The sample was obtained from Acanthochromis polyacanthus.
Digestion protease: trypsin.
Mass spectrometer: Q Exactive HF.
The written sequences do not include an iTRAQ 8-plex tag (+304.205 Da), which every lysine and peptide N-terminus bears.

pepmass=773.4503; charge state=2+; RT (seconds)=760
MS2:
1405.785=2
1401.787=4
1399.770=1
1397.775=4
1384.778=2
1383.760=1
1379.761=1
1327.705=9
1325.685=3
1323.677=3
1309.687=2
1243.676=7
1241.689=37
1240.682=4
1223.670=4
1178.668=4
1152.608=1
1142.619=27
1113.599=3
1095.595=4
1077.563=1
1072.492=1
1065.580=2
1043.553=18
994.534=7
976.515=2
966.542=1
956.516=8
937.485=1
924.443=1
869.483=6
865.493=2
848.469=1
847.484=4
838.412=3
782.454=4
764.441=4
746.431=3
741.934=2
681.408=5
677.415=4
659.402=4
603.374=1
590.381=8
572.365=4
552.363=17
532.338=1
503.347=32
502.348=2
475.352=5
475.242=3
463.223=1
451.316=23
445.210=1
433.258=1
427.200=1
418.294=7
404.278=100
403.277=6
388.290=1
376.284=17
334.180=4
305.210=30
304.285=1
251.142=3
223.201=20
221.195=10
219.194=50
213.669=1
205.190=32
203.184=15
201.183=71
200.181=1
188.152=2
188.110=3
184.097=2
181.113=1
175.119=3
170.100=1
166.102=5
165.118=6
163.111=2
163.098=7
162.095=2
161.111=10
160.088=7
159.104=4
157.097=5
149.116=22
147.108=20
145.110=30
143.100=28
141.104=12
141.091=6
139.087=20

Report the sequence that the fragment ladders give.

The precursor at m/z 773.4503, charge 2+, has a neutral mass of 1544.886 Da.

y-ion series, C-terminus onward, starting at 19.018 (water plus a proton):
y1 451.316: +432.298 = K(+304.21)
y2 552.363: +101.047 = T
y3 681.408: +129.045 = E
y4 782.454: +101.046 = T
y5 869.483: +87.029 = S
y6 956.516: +87.033 = S
y7 1043.553: +87.037 = S
y8 1142.619: +99.066 = V
Whole peptide (MH+) minus the last y ion: 403.27 = V with the terminal +304.21

From the N-terminus, the b series, with one proton (1.007) as its origin:
b1 404.278: +403.271 = V with the terminal +304.21
b2 503.347: +99.069 = V
b3 590.381: +87.034 = S
b4 677.415: +87.034 = S
b5 764.441: +87.026 = S
b6 865.493: +101.052 = T
b7 994.534: +129.041 = E
b8 1095.595: +101.061 = T
Subtract the last b ion from the whole peptide (MH+, less water): 432.29 = K(+304.21)

We match the spectrum to VVSSSTETK, calculated mass 1544.887 Da.

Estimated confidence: very strong, 99%
Labelled peaks:
mz,ion
305.210,cleaved tag
376.284,a1
404.278,b1
451.316,y1
475.352,a2
503.347,b2
552.363,y2
572.365,b3-H2O
590.381,b3
659.402,b4-H2O
677.415,b4
681.408,y3
746.431,b5-H2O
764.441,b5
782.454,y4
847.484,b6-H2O
865.493,b6
869.483,y5
956.516,y6
966.542,a7
976.515,b7-H2O
994.534,b7
1043.553,y7
1077.563,b8-H2O
1095.595,b8
1142.619,y8